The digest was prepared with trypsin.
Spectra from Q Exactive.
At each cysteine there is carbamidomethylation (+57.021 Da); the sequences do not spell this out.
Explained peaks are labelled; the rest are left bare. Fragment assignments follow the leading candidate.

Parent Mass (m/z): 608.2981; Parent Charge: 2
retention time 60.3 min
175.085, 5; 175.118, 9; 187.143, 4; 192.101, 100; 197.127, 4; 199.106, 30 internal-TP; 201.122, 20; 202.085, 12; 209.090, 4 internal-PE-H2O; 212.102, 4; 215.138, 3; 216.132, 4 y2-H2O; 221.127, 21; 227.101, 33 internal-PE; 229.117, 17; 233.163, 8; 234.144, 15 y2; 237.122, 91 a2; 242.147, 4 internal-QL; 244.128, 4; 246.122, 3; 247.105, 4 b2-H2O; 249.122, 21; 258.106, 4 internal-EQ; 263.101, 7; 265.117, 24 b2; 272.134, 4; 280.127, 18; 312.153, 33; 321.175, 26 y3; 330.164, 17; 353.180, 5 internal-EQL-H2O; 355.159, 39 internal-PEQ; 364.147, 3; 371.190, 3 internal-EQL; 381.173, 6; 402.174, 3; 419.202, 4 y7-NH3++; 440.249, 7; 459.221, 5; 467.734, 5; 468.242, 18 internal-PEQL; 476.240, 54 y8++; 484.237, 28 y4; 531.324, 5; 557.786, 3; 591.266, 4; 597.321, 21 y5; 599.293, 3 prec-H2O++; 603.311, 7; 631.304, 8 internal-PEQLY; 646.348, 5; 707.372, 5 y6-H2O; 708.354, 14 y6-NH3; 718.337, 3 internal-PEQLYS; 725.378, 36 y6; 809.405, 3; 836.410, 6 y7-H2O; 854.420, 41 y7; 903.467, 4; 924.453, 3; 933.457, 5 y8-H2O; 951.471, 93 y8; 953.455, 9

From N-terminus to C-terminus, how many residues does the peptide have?
A total of 10 residues.

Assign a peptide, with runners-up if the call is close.
1) YTPEQLYSSK (confidence 99%)

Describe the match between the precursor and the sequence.
theoretical_mz=608.2982; error=-0.2 ppm.

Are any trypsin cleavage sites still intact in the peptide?
No missed sites.

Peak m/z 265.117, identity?
mz=265.117; ion=b2; description=the first 2 residues (YT), charge 1+